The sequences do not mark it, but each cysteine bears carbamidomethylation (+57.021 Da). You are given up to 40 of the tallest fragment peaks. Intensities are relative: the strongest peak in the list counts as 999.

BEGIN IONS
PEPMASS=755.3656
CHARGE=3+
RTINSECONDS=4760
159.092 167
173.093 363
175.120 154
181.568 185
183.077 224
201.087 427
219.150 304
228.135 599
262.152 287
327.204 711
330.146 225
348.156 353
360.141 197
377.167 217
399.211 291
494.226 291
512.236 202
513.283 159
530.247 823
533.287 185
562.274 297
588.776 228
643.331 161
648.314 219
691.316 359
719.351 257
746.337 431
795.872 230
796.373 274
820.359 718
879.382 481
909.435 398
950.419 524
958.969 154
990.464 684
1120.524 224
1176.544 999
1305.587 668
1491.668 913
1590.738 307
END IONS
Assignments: 175.120: y(1)+, 262.152: y(2)+, 399.211: y(3)+, 562.274: y(4)+, 691.316: y(5)+, 820.359: y(6)+, 990.464: y(7)+, 1176.544: y(8)+, 588.776: y(8)++, 1305.587: y(9)+, 1491.668: y(10)+, 746.337: y(10)++, 1590.738: y(11)+, 795.872: y(11)++, 909.435: y(13)++, 958.969: y(14)++, 201.087: b(2)+, 348.156: b(3)+, 183.077: b(2)-H2O+, 330.146: b(3)-H2O+, 173.093: a(2)+, 228.135: internal-GK[Acetyl], 327.204: internal-VGK[Acetyl], 513.283: internal-GK[Acetyl]VW, 159.092: imm W, 796.373: y(11)++ iso1
Ranked matches: {"EAFVGK[Acetyl]VWEWK[Acetyl]EEYHSR": "very likely, 90%"}
Calculated mass: 2263.0698 Da
Matched intensity: 71%
Bonds covered: 14 of 16
Protein's organism: Saccharomyces cerevisiae
Stretches of unproven order: E1-A2, G5-K6

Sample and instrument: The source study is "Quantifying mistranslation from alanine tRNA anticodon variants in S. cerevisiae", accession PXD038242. Sampled organism(s): Saccharomyces cerevisiae. Conditions of this sample: material: cells; medium: medium lacking leucine and uracil. Proteins were cut into peptides with trypsin. Instrument: Orbitrap Eclipse; fragmentation: HCD.